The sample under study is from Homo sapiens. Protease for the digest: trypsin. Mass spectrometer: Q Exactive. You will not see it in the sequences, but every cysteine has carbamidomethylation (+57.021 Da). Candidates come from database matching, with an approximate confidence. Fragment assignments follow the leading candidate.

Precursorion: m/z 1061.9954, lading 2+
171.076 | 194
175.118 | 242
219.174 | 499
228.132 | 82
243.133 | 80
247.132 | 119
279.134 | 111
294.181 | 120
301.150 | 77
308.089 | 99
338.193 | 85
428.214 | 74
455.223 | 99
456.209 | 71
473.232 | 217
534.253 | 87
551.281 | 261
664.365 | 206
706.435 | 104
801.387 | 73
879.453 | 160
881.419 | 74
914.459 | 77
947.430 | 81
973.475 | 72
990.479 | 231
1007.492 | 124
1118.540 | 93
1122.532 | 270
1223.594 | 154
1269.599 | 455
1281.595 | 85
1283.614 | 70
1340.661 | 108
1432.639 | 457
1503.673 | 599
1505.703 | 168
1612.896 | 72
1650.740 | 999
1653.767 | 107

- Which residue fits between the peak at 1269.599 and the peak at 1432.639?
  The difference is 163.040, which corresponds to methionine (M) with dioxidation, residue mass 163.030.

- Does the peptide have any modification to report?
  Yes. On the peptide: dioxidation on M8.

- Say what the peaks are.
  294.181: y2; 551.281: y4; 664.365: y5; 879.453: y7; 1122.532: y9; 1269.599: y10; 1432.639: y11; 1503.673: y12; 1650.740: y13; 473.232: b5; 534.253: y4-NH3; 990.479: y8-NH3; 455.223: b5-H2O; 456.209: b5-NH3; 301.150: int SNV

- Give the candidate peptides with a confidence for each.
  ATSNVFAM[Dioxidation]FDQSQIQEFK, probability 0.90

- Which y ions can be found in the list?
  y2, y4, y5, y7, y9, y10, y11, y12 and y13.

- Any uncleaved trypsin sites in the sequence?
  No, none.